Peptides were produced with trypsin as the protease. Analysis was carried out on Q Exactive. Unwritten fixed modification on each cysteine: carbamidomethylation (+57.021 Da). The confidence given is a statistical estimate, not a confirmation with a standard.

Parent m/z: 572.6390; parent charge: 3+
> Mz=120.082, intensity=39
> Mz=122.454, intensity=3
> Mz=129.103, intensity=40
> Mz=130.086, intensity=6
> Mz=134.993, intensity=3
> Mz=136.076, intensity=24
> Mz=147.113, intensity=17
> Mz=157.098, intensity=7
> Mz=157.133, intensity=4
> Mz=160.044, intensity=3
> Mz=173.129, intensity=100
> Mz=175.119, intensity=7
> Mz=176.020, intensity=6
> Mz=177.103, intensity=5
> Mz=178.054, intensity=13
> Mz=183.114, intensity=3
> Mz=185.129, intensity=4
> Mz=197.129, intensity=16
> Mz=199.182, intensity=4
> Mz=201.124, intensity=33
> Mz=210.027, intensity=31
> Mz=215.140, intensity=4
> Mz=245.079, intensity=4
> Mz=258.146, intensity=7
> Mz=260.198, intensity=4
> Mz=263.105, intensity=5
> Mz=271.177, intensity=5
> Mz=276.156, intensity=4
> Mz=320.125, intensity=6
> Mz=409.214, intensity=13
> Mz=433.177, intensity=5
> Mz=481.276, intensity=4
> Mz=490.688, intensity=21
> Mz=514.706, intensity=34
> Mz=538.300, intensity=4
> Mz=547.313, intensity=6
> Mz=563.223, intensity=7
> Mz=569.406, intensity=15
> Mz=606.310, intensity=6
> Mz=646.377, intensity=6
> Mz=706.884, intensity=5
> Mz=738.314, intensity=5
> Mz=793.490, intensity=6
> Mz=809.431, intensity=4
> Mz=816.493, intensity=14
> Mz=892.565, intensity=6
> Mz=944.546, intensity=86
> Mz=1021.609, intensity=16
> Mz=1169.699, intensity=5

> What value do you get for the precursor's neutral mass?
Multiplying (m/z − 1.00728) by 3 gives a neutral mass of 1714.895 Da.

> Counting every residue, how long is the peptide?
15 amino acid residues.

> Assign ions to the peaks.
y1 at 147.113, y2 at 260.198, y5 at 569.406, y7 at 793.490, y8 at 892.565, y9 at 1021.609, y12++ at 706.884, b2 at 157.098, y1-NH3 at 130.086, a2 at 129.103, int(GFD) at 320.125, imm(F) at 120.082

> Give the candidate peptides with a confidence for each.
VGFDEFEVSHPVLLK, probability 99%

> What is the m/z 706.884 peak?
The ion observed at m/z 706.884 is y12++. It represents the last 12 residues (DEFEVSHPVLLK), charge 2+.

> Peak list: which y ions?
y1, y2, y5, y7, y8, y9 and y12.